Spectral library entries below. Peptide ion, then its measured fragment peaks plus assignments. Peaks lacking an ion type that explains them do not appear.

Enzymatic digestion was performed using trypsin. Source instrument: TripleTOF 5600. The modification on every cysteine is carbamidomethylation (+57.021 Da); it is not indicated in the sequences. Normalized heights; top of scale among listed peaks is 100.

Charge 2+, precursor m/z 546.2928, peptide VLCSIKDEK
<peaks>
129.103 | 30 (y1-H2O)
133.043 | 11 (C(cam) immonium)
147.115 | 11 (y1)
185.164 | 38 (a2)
213.159 | 16 (b2)
230.059 | 14 (CS-H2O internal)
248.070 | 9 (CS internal)
258.143 | 34 (y2-H2O)
274.124 | 9 (LC internal)
276.157 | 28 (y2)
343.143 | 20 (LCS-H2O internal)
351.209 | 6 (b6 2+)
361.154 | 11 (LCS internal)
373.184 | 15 (b3)
391.185 | 16 (y3)
440.216 | 16 (y7 2+)
496.758 | 10 (y8 2+)
501.257 | 5 (y4-H2O)
519.281 | 17 (y4)
573.306 | 7 (b5)
632.358 | 12 (y5)
719.401 | 34 (y6)
816.425 | 28 (b7)
861.416 | 8 (y7-H2O)
879.426 | 47 (y7)
992.509 | 5 (y8)
1091.578 | 100 (precursor)
</peaks>
Chance of being right: 0.99

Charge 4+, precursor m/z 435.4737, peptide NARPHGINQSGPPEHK
<peaks>
110.071 | 100 (H immonium)
129.104 | 17 (y1-H2O)
284.168 | 34 (y2)
342.183 | 34 (b3)
422.211 | 13 (b4-NH3)
439.246 | 30 (b4)
461.212 | 8 (PPEH internal)
494.758 | 7 (b9 2+)
510.273 | 52 (y4)
529.264 | 5 (b10-H2O 2+)
548.310 | 22 (a5)
576.307 | 11 (b5)
607.323 | 32 (y5)
616.287 | 5 (b6-NH3)
633.325 | 48 (b6)
746.400 | 15 (b7)
860.449 | 8 (b8)
</peaks>
Chance of being right: 0.99

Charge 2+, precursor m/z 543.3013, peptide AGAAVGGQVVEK
<peaks>
101.070 | 13 (a2)
129.065 | 25 (b2)
147.112 | 7 (y1)
200.102 | 54 (b3)
243.145 | 30 (a4)
258.146 | 14 (y2-H2O)
271.141 | 39 (b4)
276.155 | 11 (y2)
299.170 | 9 (GAAV internal)
342.175 | 26 (VGGQ internal)
342.214 | 24 (a5)
370.208 | 16 (b5)
375.224 | 19 (y3)
427.224 | 3 (b6)
474.293 | 6 (y4)
484.257 | 3 (b7)
534.289 | 3 (precursor-H2O 2+)
602.357 | 3 (y5)
659.366 | 18 (y6)
699.355 | 3 (y7-NH3)
711.373 | 2 (b9)
716.396 | 100 (y7)
815.464 | 42 (y8)
886.497 | 15 (y9)
</peaks>
Chance of being right: 0.99

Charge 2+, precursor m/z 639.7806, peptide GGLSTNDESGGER
<peaks>
158.095 | 7 (y1-NH3)
175.120 | 17 (y1)
200.138 | 7 (a3)
210.126 | 7 (b3-H2O)
228.133 | 22 (b3)
297.158 | 12 (b4-H2O)
315.167 | 19 (b4)
361.178 | 19 (y3)
398.202 | 21 (b5-H2O)
416.220 | 10 (b5)
418.200 | 26 (y4)
488.214 | 14 (y5-NH3)
505.236 | 100 (y5)
634.274 | 99 (y6)
749.293 | 48 (y7)
845.338 | 10 (y8-H2O)
863.345 | 48 (y8)
946.392 | 7 (y9-H2O)
964.387 | 53 (y9)
1051.426 | 74 (y10)
</peaks>
Chance of being right: 0.99

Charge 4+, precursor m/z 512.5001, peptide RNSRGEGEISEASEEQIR
<peaks>
175.120 | 16 (y1)
288.200 | 18 (y2)
342.168 | 7 (b6-NH3 2+)
350.671 | 10 (b6 2+)
399.233 | 9 (y3-NH3)
416.260 | 31 (y3)
435.203 | 8 (b8-NH3 2+)
443.708 | 45 (b8 2+)
497.251 | 8 (b4-NH3)
545.298 | 86 (y4)
554.282 | 8 (b5-NH3)
656.333 | 14 (y5-H2O)
674.350 | 54 (y5)
683.311 | 17 (b6-NH3)
687.316 | 6 (b13 2+)
740.338 | 14 (b7-NH3)
743.362 | 9 (y6-H2O)
751.849 | 15 (b14 2+)
761.376 | 82 (y6)
815.393 | 6 (y7-NH3)
832.412 | 21 (y7)
869.377 | 25 (b8-NH3)
943.443 | 9 (y8-H2O)
999.503 | 22 (b9)
1058.530 | 8 (a10)
1068.509 | 24 (b10-H2O)
1086.521 | 17 (b10)
1198.546 | 13 (b11-NH3)
1215.578 | 100 (b11)
1286.615 | 41 (b12)
1355.636 | 16 (b13-H2O)
</peaks>
Chance of being right: 0.99